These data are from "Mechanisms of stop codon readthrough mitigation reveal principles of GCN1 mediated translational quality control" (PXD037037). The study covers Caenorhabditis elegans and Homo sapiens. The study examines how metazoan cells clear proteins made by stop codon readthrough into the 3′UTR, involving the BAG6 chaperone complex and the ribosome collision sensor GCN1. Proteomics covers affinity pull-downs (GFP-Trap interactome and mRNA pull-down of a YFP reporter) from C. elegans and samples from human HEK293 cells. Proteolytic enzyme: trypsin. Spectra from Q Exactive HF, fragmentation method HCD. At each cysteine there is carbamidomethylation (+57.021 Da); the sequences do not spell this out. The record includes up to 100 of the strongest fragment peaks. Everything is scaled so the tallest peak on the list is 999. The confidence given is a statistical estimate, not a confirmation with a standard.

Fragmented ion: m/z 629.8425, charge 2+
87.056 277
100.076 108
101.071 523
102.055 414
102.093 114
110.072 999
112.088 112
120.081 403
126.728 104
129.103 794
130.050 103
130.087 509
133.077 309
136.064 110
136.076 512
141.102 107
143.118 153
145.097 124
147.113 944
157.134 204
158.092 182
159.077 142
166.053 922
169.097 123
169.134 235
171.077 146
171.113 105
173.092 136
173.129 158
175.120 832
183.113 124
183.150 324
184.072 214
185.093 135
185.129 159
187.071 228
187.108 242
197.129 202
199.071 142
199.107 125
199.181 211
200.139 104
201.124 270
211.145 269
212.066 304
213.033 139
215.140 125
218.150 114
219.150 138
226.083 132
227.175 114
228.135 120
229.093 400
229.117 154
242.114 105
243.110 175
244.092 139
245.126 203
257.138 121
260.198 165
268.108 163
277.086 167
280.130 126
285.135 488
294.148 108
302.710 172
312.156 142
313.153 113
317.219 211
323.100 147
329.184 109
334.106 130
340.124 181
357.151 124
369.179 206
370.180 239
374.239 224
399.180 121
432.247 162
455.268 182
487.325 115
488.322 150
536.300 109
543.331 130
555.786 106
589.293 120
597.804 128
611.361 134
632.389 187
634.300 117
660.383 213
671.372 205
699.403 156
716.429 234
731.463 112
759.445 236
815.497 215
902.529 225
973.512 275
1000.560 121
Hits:
1. NNQSVQTLNIK: 99%
Chemical formula: C52H91N17O19
Calculated monoisotopic mass: 1257.6677 Da
Precursor error: +2.2 ppm
Explained intensity: 24%
Cleavages seen: 8 of 10
Observed mass: 1257.670 Da
Residues whose order the peaks leave open: Q6-T7
Fragment matches: [(147.113, "y1"), (260.198, "y2"), (374.239, "y3"), (487.325, "y4"), (716.429, "y6"), (815.497, "y7"), (902.529, "y8"), (229.093, "b2"), (357.151, "b3"), (129.103, "y1-18"), (130.087, "y1-17"), (699.403, "y6-17"), (212.066, "b2-17"), (340.124, "b3-17"), (87.056, "a1"), (101.071, "imm(Q)")]